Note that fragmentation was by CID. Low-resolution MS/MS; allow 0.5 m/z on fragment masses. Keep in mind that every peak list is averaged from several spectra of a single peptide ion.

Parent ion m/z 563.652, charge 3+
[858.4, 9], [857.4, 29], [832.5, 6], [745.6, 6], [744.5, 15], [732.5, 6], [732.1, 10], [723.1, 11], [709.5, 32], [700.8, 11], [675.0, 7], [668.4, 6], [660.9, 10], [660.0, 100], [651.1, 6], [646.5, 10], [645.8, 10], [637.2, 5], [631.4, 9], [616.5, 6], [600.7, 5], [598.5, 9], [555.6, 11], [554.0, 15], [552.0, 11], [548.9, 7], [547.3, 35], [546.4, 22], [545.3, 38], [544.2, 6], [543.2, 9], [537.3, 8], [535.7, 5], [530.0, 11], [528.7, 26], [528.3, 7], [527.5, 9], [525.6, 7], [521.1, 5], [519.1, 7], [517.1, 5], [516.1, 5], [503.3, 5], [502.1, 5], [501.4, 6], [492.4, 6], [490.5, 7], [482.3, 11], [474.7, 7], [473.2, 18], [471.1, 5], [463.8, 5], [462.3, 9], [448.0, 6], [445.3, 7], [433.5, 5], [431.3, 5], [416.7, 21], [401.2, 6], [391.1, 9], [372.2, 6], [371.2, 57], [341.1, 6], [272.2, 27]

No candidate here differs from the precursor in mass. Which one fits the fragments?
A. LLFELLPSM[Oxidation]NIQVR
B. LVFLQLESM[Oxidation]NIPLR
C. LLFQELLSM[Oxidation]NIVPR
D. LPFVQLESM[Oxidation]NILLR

Answer: C, LLFQELLSM[Oxidation]NIVPR. The b and y ion matches total 4 for A, 1 for B, 12 for C and 3 for D.

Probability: 99%
Interpreted peaks:
272.2 y2
371.2 y3
372.2 y3 M+1
416.7 y7^2
473.2 y8^2 or b8^2
530.0 y9^2
598.5 y5
631.4 b5
660.0 b11^2
709.5 b12^2
732.1 y12^2
744.5 b6
745.6 b6 M+1
832.5 y7
857.4 b7
858.4 b7 M+1